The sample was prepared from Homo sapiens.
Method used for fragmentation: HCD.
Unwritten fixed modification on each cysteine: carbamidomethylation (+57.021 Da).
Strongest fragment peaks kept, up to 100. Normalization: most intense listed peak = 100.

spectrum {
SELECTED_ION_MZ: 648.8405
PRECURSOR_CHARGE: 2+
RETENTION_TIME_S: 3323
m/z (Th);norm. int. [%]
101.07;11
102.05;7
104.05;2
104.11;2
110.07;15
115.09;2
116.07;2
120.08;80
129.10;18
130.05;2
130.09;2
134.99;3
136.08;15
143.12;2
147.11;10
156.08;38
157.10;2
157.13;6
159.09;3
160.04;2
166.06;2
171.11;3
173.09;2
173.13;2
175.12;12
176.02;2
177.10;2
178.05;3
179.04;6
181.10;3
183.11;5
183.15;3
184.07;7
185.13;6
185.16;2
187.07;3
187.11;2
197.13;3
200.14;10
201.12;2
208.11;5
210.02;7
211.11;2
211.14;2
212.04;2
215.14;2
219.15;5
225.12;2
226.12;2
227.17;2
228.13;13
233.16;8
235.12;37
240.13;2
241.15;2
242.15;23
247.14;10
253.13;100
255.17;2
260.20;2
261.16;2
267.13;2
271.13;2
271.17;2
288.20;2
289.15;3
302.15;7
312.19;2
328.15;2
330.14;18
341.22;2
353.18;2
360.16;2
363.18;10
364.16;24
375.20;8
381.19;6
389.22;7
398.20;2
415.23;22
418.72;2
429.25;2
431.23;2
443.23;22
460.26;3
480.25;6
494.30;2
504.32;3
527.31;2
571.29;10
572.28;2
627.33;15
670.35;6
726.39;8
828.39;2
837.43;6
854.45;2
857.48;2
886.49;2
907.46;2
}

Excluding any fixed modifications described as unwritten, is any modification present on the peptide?
Yes, specifically cyclisation to pyroglutamate on the N-terminus.

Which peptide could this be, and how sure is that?
[Gln->pyro-Glu]-QAFLQVFVQPH (confidence 99%)

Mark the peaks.
y1+ +H	156.08
y2+ +P	253.13
y3+ +Q	381.19
y4+ +V	480.25
y5+ +F	627.33
y6+ +V	726.39
y7+ +Q	854.45
b3+ +[Gln->pyro-Glu]-QAF	330.14
b4+ +L	443.23
b5+ +Q	571.29
b6+ +V	670.35
y2-H2O+	235.12
y3-H2O+	363.18
y3-NH3+	364.16
a3+	302.15
a4+	415.23
QV-CO internal	200.14
VF-CO internal	219.15
QP internal	226.12
QV internal	228.13
FL-CO internal	233.16
LQ internal	242.15
VF internal	247.14
FL internal	261.16
LQV internal	341.22
QVF internal	375.20
FLQ internal	389.22
AFLQ internal	460.26
immonium Q	101.07
immonium H	110.07
immonium F	120.08

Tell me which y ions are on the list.
y1, y2, y3, y4, y5, y6 and y7.

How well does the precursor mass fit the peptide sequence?
The m/z should be 648.8404 in theory, so the error is +0.1 ppm.